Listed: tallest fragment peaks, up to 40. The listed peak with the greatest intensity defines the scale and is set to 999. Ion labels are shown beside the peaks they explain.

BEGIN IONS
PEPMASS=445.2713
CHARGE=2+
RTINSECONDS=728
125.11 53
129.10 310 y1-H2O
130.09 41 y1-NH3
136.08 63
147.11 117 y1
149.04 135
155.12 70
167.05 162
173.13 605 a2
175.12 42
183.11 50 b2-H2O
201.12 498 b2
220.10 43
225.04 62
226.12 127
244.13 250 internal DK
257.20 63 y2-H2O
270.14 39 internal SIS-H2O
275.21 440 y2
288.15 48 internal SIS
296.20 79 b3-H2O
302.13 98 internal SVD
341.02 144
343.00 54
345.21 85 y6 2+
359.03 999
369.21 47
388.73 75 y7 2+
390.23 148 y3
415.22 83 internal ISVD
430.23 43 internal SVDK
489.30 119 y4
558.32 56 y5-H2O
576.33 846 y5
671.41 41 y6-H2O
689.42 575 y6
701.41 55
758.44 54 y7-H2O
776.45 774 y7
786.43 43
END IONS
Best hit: LSISVDKK
Posterior probability: 0.99
Alternatives: none
Modified residues: none
Chemical formula: C39H72N10O13
Calculated mass: 888.5280 Da
Mass error: +0.0 ppm
Explained intensity: 73%
Backbone bonds with an ion: 7 of 7
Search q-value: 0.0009

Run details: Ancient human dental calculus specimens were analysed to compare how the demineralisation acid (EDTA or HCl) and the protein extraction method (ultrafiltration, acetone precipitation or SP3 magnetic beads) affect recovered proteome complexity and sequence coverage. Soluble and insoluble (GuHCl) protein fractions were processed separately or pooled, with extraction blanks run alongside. Sample details: organism: Homo sapiens; material: ancient dental calculus; protein fraction: insoluble (GuHCl). Digested with trypsin.